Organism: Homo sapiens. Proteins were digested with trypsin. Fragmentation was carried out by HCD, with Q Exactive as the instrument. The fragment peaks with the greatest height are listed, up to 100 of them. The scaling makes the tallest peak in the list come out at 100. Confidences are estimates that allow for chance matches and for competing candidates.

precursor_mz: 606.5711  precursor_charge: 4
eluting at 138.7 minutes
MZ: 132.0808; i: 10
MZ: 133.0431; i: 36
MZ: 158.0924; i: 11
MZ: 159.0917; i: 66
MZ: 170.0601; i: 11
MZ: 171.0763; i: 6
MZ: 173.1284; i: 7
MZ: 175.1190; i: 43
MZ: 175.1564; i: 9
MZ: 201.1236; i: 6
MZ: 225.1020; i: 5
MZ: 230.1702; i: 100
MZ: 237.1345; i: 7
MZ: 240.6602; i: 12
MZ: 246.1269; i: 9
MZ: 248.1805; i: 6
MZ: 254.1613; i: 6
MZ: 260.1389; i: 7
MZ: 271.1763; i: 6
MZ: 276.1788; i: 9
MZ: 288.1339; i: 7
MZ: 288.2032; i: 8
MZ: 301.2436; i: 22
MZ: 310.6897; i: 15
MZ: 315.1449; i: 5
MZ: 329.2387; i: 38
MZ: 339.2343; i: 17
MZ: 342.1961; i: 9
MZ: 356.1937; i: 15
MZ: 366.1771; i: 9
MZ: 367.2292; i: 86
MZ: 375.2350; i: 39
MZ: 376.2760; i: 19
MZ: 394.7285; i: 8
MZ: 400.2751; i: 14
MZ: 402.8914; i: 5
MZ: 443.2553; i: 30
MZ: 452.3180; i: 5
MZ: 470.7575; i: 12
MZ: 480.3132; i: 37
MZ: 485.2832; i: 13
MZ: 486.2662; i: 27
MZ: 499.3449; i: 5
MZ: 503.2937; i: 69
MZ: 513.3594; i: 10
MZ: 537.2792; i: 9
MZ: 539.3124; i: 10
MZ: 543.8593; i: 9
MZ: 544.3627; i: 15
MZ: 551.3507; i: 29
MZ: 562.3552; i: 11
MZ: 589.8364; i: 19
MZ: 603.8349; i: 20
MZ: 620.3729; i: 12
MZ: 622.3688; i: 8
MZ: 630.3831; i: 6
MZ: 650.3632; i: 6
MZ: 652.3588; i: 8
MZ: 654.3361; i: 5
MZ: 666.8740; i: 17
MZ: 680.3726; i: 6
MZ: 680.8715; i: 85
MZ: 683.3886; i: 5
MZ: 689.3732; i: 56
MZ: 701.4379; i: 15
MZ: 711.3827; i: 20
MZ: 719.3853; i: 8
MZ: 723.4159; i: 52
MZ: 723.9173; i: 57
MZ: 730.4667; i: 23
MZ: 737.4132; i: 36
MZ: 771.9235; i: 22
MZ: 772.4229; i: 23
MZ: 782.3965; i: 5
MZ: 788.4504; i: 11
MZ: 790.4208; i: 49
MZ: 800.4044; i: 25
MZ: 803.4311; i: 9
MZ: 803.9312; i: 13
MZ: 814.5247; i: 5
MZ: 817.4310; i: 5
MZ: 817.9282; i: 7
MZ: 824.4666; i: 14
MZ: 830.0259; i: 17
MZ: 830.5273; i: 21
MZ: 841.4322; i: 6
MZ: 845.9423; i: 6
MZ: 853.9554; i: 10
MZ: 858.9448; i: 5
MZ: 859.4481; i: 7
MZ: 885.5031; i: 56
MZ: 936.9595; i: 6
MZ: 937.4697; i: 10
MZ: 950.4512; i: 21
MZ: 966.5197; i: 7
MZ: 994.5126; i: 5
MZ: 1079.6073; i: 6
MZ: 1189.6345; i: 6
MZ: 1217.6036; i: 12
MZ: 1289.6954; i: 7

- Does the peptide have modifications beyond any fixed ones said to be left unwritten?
  Yes, the peptide has a TMT 6/10/11-plex tag on the N-terminus, carbamidomethylation on C4 and carbamidomethylation on C12.

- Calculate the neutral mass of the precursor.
  2422.255 Da [(m/z − 1.00728) × 4].

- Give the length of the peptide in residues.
  The peptide has 18 residues.

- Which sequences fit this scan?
  * [TMT6plex]-HLAC[Carbamidomethyl]LPREPGLC[Carbamidomethyl]TWQSLR | 0.99

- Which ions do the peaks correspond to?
  175.1190 [y1], 288.2032 [y2], 375.2350 [y3], 503.2937 [y4], 689.3732 [y5], 790.4208 [y6], 950.4512 [y7], 1217.6036 [y10], 800.4044 [y13(2+)], 936.9595 [y15(2+)], 367.2292 [b1], 480.3132 [b2], 240.6602 [b2(2+)], 551.3507 [b3], 276.1788 [b3(2+)], 711.3827 [b4], 356.1937 [b4(2+)], 824.4666 [b5], 539.3124 [b7(2+)], 603.8349 [b8(2+)], 402.8914 [b8(3+)], 652.3588 [b9(2+)], 680.8715 [b10(2+)], 737.4132 [b11(2+)], 817.4310 [b12(2+)], 158.0924 [y1-17], 271.1763 [y2-17], 485.2832 [y4-18], 486.2662 [y4-17], 1189.6345 [b8-17], 858.9448 [b13-18(2+)], 339.2343 [a1], 452.3180 [a2], 683.3886 [a4], 173.1284 [SL-28 internal], 201.1236 [SL internal], 254.1613 [PR internal], 260.1389 [TW-28 internal], 288.1339 [TW internal], 315.1449 [WQ internal], 537.2792 [PREPG internal], 650.3632 [PREPGL internal], 133.0431 [imm(C(cam))], 159.0917 [imm(W)], 230.1702 [intact tag], 817.9282 [b12(2+) isotope], 859.4481 [b13-18(2+) isotope], 937.4697 [y15(2+) isotope]

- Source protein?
  Metalloproteinase inhibitor 1 (TIMP1, P01033), residues 186 to 203.

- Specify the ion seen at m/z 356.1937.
  Peak m/z 356.1937 -> b4(2+): the first 4 residues (HLAC), charge 2+.

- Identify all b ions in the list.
  b1, b2, b3, b4, b5, b7, b8, b9, b10, b11 and b12.

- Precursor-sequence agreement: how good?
  The calculated m/z comes out at 606.5714, for an error of -0.5 ppm.